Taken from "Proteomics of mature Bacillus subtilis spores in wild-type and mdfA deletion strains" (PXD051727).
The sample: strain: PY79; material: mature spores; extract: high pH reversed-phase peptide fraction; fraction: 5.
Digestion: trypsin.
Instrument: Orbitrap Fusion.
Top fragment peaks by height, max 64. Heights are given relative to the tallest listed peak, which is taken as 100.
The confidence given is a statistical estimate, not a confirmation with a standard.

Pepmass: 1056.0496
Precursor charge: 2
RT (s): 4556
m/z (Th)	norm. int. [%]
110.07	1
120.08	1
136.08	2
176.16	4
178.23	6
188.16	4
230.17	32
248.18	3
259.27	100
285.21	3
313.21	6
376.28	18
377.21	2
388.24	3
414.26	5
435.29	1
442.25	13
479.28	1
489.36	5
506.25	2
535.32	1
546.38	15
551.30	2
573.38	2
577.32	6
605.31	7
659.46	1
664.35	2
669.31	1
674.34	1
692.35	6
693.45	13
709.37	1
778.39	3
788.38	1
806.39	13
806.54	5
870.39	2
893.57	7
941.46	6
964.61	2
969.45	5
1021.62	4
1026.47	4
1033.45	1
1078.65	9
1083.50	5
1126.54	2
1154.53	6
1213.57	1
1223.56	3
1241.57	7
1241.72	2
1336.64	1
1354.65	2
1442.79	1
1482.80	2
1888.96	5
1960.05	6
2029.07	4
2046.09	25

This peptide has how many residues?
It contains 15 residues.

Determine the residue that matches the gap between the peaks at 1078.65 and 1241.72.
It works out to 163.07, which fits tyrosine (Y) (residue mass 163.06).

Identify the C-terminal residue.
K, that is, lysine.

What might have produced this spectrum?
(tmt)-M(ox)EYSNYGGASLFGLK(tmt)
Assignment confidence: 0.99

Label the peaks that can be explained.
immonium F at 120.08; immonium Y at 136.08; tag ion at 230.17; y1 at 376.28; b1 at 377.21; b2-CH4SO at 442.25; y2 at 489.36; b2 at 506.25; y3 at 546.38; b3-CH4SO at 605.31; b3 at 669.31; b4-CH4SO at 692.35; y4 at 693.45; b5-CH4SO at 806.39; y5 at 806.54; b5 at 870.39; y6 at 893.57; y7 at 964.61; b6-CH4SO at 969.45; y8 at 1021.62; b7-CH4SO at 1026.47; b6 at 1033.45; y9 at 1078.65; b8-CH4SO at 1083.50; b9-CH4SO at 1154.53; b10-CH4SO at 1241.57; y10 at 1241.72; b11-CH4SO at 1354.65; y12 at 1442.79